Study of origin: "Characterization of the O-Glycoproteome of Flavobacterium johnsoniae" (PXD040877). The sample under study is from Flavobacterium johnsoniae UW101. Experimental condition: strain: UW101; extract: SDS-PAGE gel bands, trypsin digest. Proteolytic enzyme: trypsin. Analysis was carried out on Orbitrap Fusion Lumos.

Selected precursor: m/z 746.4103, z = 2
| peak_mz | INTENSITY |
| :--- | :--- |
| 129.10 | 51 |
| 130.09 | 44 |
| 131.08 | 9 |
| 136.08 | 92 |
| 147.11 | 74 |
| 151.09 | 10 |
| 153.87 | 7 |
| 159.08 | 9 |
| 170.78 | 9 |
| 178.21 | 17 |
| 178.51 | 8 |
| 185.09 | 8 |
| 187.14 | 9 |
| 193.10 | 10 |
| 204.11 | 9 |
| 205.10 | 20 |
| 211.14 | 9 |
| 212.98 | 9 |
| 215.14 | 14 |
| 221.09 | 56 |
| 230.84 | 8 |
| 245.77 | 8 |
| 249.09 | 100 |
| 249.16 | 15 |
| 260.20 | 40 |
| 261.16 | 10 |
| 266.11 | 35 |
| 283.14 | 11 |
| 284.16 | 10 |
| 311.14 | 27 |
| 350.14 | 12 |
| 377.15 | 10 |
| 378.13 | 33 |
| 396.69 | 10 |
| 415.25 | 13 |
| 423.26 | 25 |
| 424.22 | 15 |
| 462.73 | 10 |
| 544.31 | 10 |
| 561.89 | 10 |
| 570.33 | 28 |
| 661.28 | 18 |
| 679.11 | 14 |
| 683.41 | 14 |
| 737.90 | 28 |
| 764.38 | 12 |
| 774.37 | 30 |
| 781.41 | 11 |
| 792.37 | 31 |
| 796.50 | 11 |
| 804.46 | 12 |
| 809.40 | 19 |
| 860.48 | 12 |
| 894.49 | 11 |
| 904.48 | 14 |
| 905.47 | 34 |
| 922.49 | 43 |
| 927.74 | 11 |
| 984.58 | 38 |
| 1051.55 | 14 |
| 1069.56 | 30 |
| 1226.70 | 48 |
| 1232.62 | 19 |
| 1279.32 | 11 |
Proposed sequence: KDELSTLLFYIK + a sodium ion in place of a proton (+21.982 Da) (site open)
Confidence in the match: very likely
Protein: Uncharacterized protein (Fjoh_2066, A5FI72); Location: 18-29; Species: Flavobacterium johnsoniae; Observed mass: 1490.806 Da
Labelled peaks: 129.10 -> y1-H2O; 130.09 -> y1-NH3; 136.08 -> imm Y; 147.11 -> y1; 187.14 -> int TL-CO; 215.14 -> int TL; 249.09 -> b2-NH3; 260.20 -> y2; 261.16 -> int LF; 266.11 -> b2; 283.14 -> int FY-CO; 311.14 -> int FY; 378.13 -> b3-NH3; 396.69 -> b7-NH3(2+); 423.26 -> y3; 424.22 -> int LFY; 570.33 -> y4; 683.41 -> y5; 737.90 -> precursor-NH3(2+); 781.41 -> a7; 792.37 -> b7-NH3; 796.50 -> y6; 809.40 -> b7; 894.49 -> a8; 904.48 -> b8-H2O; 905.47 -> b8-NH3; 922.49 -> b8; 984.58 -> y8; 1051.55 -> b9-H2O; 1069.56 -> b9; 1226.70 -> y10; 1232.62 -> b10